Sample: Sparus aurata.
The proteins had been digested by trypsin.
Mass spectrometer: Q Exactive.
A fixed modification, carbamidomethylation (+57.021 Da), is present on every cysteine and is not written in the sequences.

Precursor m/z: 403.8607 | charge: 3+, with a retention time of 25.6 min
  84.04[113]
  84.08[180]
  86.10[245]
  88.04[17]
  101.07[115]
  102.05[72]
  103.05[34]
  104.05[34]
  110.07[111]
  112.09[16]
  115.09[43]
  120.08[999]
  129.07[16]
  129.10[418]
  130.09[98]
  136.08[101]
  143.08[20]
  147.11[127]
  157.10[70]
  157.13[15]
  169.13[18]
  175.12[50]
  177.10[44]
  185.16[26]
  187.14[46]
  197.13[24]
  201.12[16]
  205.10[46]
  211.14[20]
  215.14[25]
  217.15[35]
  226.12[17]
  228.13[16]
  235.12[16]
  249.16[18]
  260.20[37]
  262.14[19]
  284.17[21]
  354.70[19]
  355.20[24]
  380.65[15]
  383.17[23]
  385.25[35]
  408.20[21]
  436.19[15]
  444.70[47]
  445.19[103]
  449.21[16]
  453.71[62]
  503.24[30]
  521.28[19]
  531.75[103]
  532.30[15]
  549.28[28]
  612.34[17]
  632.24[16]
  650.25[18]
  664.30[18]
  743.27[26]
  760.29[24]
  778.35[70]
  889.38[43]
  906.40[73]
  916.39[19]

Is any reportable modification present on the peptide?
No modification to report.

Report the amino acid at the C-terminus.
K, lysine.

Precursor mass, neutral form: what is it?
Take the m/z, subtract 1.00728, multiply what remains by 3, and you get 1208.560 Da.

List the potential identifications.
- FGVQNDRMDK (confidence 99%)

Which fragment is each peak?
84.04: Q-17 immonium
84.08: K-17 immonium
88.04: D immonium
101.07: Q immonium
104.05: M immonium
112.09: R-17 immonium
120.08: F immonium
129.10: y1-18
130.09: y1-17
147.11: y1
157.10: int(GV)
177.10: a2
205.10: b2
228.13: int(VQ)
262.14: y2
444.70: y7-18^2+
445.19: y7-17^2+
453.71: y7^2+
503.24: y8^2+
531.75: y9^2+
549.28: y4
664.30: y5
778.35: y6
889.38: y7-17
906.40: y7

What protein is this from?
Cortactin (CTTN, A0A671XRS5), residues 321 to 330.

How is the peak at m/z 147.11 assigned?
m/z 147.11 is labelled y1, which refers to the last residue (K), charge 1+.

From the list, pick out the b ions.
b2.